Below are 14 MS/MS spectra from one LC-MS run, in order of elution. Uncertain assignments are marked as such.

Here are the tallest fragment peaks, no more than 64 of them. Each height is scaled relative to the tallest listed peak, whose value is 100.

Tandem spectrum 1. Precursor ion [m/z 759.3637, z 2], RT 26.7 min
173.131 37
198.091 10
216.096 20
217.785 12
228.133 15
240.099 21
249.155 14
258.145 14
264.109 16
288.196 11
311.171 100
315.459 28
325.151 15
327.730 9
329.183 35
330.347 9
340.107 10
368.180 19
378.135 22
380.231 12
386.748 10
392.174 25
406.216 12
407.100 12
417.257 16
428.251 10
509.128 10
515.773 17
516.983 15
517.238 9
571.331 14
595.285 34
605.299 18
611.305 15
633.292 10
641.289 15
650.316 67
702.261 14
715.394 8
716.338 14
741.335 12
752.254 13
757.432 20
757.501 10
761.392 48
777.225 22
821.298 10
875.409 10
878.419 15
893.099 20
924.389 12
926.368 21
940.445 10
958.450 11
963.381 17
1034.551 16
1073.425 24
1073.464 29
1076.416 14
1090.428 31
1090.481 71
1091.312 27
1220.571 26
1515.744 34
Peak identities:
  650.316 y5
  1090.481 y9
  595.285 y10^2 +V
  329.183 b3 +LSQ
  428.251 b4 +V
  258.145 y2-17
  633.292 y5-17
  1073.464 y9-17
  311.171 b3-18
  173.131 a2
Candidate: LSQVPDNNPDYQK
Estimated probability: 0.90

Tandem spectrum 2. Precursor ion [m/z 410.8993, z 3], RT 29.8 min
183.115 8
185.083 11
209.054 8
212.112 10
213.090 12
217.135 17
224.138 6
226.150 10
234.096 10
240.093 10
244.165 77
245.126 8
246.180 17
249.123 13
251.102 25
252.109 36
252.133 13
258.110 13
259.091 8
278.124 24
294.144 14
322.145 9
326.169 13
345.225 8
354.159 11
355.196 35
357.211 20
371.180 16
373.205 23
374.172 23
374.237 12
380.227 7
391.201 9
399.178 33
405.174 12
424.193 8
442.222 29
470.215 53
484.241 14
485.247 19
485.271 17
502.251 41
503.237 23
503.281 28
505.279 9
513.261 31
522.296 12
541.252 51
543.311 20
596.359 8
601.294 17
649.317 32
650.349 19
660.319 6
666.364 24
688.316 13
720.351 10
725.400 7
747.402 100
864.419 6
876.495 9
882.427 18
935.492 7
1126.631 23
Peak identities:
  246.180 y2 +VK
  374.237 y3 +Q
  503.281 y4 +E
  650.349 y5 +F
  747.402 y6 +P
  357.211 y3-17
  485.271 y4-18
Candidate: NAGLKPFEQVK
Estimated probability: 0.99

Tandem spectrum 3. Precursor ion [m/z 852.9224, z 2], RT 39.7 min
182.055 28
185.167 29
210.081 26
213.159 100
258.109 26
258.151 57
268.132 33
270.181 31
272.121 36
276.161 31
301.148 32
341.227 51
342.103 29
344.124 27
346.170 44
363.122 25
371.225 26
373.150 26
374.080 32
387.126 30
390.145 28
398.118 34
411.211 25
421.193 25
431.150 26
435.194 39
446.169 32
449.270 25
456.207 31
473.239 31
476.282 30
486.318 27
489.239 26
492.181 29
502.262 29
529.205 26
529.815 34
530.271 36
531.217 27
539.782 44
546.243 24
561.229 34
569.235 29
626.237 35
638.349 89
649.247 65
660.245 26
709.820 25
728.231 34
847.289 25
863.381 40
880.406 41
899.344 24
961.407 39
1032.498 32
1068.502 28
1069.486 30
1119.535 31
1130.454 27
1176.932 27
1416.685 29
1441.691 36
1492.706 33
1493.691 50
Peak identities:
  638.349 y5
  1032.498 y9
  1119.535 y10 +S
  1492.706 y14
  213.159 b2 +VI
  270.181 b3 +G
  371.225 y3-17
  709.820 y13-17^2
  185.167 a2
Candidate: VIGNTTSGSYSYSIQK
Estimated probability: 0.90

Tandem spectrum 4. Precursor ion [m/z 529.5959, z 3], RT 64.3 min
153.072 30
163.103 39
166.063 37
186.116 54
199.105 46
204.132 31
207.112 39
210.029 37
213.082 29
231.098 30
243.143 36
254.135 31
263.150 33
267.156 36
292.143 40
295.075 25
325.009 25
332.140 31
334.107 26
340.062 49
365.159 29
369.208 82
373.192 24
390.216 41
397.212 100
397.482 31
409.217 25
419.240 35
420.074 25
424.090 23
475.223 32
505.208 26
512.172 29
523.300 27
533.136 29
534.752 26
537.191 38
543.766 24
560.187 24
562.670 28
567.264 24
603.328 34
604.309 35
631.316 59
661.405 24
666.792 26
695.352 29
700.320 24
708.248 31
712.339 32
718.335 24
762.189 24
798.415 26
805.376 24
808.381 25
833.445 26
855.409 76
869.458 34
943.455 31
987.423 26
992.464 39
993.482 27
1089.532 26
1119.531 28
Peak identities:
  204.132 y2 +GK
  390.216 y3 +W
  855.409 y7
  992.464 y8 +H
  1089.532 y9 +P
  199.105 b2 +TP
  369.208 b4 +GL
  373.192 y3-17
Candidate: TPGLEPHGFNFWGK
Estimated probability: 0.99

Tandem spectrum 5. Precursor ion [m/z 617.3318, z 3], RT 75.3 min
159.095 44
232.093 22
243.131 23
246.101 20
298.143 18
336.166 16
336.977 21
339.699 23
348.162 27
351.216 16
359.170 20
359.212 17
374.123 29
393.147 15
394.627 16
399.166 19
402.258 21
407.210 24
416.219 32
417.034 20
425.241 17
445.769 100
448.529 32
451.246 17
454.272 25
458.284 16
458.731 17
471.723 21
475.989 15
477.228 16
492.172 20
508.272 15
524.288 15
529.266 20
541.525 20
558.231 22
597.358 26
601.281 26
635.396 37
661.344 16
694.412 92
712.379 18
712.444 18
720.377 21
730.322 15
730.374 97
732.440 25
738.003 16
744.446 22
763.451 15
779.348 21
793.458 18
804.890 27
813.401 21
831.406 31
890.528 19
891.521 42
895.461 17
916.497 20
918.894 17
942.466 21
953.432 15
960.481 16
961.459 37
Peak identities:
  694.412 y6
  890.528 y8 +PV
  445.769 y8^2
  454.272 b4
  730.374 b6 +FE
  416.219 b7^2 +T
  960.481 b8 +E
  529.266 b9^2 +P
  712.379 b6-18
  813.401 b7-18
  407.210 b7-18^2
  942.466 b8-18
  471.723 b8-18^2
  720.377 b13-18^2
  597.358 internal PVTSIV
Candidate: KPLDFETEPVTSIVFK
Estimated probability: 0.90

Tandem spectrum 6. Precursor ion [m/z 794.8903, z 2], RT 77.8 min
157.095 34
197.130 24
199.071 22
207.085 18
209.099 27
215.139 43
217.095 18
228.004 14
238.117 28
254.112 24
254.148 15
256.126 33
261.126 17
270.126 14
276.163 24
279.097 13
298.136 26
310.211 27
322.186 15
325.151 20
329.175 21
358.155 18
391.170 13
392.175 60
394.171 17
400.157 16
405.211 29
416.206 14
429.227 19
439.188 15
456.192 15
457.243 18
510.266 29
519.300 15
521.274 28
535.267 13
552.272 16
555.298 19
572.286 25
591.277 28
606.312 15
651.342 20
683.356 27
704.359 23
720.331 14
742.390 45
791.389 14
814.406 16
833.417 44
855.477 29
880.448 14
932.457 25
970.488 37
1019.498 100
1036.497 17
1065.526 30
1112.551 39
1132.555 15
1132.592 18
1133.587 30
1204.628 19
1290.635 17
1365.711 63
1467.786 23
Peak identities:
  704.359 y5
  833.417 y6 +E
  1019.498 y7 +W
  1132.592 y8 +L
  1290.635 y10 +SA
  439.188 b6-18
  552.272 b7-18
Candidate: GGSPSALWEITWER
Estimated probability: 0.90

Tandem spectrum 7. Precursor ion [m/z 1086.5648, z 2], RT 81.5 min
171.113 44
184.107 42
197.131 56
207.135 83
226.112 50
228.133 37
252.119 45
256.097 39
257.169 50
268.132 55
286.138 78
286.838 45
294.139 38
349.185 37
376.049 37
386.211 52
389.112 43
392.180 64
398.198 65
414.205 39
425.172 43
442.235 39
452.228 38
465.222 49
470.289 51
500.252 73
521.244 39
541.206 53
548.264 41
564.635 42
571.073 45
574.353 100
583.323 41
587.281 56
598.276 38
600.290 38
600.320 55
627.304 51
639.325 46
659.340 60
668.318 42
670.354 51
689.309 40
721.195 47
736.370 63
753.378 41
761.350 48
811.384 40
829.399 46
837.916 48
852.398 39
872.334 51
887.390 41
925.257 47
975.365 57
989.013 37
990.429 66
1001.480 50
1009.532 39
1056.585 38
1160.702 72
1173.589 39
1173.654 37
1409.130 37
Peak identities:
  574.353 y5
  286.138 b3 +TPS
  600.290 b6 +VNT
  470.289 y4-17
  268.132 b3-18
  811.384 b8-17
  171.113 a2
Candidate: TPSVNTIDTAPLSSVDSLINK
Estimated probability: 0.60

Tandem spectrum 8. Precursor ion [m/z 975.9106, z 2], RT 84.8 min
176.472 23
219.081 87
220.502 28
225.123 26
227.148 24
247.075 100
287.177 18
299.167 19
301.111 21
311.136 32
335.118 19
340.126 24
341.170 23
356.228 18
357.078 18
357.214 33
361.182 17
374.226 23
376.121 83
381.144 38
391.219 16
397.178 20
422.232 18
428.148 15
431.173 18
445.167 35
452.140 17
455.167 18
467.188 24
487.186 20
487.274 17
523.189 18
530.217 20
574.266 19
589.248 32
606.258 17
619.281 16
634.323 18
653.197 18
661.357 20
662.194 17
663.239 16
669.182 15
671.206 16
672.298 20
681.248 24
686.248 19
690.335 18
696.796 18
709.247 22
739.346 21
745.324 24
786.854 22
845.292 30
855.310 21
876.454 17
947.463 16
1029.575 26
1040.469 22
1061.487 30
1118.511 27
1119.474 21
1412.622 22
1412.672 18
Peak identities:
  1061.487 y8
  1118.511 y9 +G
  1412.672 y11 +FF
  247.075 b2 +DM
  376.121 b3 +E
  686.248 b5 +YF
  356.228 y3-18
  357.214 y3-17
  219.081 a2
Candidate: DMEYFFGENWEEQVK
Estimated probability: 0.90

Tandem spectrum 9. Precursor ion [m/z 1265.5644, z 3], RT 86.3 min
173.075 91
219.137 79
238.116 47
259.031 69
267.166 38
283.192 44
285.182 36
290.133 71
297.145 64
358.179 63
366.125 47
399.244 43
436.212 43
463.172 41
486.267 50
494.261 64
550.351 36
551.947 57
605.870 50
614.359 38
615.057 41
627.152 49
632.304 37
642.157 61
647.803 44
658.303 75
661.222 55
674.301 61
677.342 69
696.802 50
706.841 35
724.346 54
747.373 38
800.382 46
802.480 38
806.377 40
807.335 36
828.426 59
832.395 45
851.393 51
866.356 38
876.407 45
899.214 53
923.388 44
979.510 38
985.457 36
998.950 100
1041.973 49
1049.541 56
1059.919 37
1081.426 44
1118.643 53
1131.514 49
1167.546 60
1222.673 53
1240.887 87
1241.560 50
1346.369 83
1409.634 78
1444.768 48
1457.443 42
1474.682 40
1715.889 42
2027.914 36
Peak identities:
  677.342 y6
  1131.514 y10
  647.803 y11^2 +Y
  1409.634 y12 +D
  2027.914 y17
  1241.560 b10
  696.802 y12-17^2
Candidate: [Gln->pyro-Glu]-QGWERPGWFNPQETAQVLDYDYYGAYGHQAHK
Estimated probability: 0.60

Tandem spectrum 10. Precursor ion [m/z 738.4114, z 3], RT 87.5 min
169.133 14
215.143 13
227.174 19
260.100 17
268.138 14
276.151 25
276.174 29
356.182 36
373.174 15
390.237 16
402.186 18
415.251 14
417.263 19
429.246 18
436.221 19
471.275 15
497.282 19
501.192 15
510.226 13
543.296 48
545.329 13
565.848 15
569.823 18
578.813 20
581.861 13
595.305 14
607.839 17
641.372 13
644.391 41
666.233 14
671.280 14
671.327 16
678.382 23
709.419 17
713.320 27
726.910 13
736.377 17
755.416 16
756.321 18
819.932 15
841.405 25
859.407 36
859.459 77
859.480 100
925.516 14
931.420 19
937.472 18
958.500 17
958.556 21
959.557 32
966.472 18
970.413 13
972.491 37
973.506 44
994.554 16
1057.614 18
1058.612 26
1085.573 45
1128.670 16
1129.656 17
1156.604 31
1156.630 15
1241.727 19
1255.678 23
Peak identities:
  276.151 y2 +EK
  644.391 y6
  859.480 y8 +SQ
  958.556 y9 +V
  1057.614 y10 +V
  1241.727 y12 +IA
  415.251 b4
  859.407 b8
  972.491 b9 +I
  1085.573 b10 +I
  1156.604 b11 +A
  1255.678 b12 +V
  471.275 y4-17
  755.416 y7-17
  726.910 y14-17^2
Candidate: LSTIQNSDIIAVVSQGVVIEK
Estimated probability: 0.90

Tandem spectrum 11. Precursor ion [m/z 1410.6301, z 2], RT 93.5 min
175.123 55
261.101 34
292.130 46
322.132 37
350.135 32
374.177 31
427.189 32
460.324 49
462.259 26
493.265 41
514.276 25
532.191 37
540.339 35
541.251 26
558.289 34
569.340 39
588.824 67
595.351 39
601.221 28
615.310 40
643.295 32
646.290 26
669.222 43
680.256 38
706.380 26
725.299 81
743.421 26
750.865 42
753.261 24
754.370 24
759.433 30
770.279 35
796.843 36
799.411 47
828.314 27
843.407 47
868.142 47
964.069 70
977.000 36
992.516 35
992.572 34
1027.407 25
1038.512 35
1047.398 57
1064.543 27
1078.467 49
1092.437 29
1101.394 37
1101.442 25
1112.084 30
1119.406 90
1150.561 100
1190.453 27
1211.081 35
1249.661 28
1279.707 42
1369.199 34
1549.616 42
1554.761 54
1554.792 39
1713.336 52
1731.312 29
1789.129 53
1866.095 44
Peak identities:
  992.516 y9
  1150.561 y11 +SA
  1554.792 y15
  292.130 b3 +GYA
  1119.406 b10
  743.421 y6-18
Candidate: GYAFSEDGEYFAYGLSASGSDWVTIK
Estimated probability: 0.60

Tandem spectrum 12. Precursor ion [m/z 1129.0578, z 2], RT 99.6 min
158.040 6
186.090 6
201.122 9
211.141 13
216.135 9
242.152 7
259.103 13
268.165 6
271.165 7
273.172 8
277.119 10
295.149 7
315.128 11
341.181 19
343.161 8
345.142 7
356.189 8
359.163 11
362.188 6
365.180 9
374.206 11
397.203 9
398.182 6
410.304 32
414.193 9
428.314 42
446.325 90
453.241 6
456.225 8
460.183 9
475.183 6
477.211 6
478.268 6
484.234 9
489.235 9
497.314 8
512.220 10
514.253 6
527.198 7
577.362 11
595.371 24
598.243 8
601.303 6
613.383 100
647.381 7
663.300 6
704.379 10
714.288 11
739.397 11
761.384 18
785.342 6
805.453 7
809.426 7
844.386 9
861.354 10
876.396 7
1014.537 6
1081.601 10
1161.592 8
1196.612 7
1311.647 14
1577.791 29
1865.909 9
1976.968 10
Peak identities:
  647.381 y5
  805.453 y7 +GT
  1081.601 y9 +LY
  1196.612 y10 +D
  1311.647 y11 +D
  1865.909 y16
  489.235 b4
  201.122 a2
Candidate: DLYPLMNVDDLYGTLYVPR
Estimated probability: 0.90

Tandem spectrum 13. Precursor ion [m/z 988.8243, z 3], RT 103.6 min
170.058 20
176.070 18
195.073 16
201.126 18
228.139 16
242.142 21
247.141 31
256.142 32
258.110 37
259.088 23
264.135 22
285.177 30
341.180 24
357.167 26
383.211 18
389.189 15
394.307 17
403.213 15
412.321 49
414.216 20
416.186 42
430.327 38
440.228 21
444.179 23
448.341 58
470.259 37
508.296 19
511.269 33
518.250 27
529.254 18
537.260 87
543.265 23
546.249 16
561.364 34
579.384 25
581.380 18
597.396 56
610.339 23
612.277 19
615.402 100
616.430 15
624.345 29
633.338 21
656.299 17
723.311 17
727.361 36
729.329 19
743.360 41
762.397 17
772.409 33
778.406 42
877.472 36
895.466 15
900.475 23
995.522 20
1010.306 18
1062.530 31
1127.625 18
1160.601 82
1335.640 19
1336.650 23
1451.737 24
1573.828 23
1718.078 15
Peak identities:
  537.260 y4
  778.406 y6 +QI
  877.472 y7 +V
  1160.601 y9 +PW
  1451.737 y11 +QY
  470.259 b5
  895.466 b9-18
Candidate: AVIDAWASVTEELGAQYPWVQIFENK
Estimated probability: 0.60

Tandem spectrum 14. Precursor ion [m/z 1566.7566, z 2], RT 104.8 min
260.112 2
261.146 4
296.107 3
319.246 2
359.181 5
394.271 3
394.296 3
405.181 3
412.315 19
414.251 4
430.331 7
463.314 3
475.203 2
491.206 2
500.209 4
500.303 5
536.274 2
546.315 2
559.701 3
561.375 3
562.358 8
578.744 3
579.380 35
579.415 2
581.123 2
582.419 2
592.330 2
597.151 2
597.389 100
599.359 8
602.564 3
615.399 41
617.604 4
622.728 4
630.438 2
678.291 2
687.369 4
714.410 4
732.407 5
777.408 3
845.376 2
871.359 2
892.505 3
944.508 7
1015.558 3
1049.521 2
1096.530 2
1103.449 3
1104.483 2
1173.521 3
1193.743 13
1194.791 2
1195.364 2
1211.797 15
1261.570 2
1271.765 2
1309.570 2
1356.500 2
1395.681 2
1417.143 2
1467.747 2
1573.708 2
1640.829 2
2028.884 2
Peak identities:
  599.359 y5
  944.508 y8 +PFT
  1015.558 y9 +A
  732.407 b6
  1049.521 b9 +MDA
  1309.570 b11 +EM
  1573.708 b13 +YT
  714.410 b6-18
Candidate: TLAFWLMDAEMYTNMSVLAPFTPVIDR
Estimated probability: 0.90

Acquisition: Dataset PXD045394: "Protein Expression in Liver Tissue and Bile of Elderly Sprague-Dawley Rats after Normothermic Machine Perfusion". The material is from Rattus norvegicus. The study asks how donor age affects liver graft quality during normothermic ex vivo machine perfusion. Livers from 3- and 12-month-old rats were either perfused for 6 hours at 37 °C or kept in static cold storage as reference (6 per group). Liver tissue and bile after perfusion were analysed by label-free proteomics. Liver tissue homogenized and lyophilized; bile after 6 h perfusion; FASP digestion and desalting; nanoHPLC (UltiMate 3000) coupled to ESI-QTOF Impact II; ProteinScape label-free quantification, emPAI for bile. Sample details: strain: Sprague-Dawley; material: liver tissue. Digest: trypsin. What were the spectra measured on? impact II.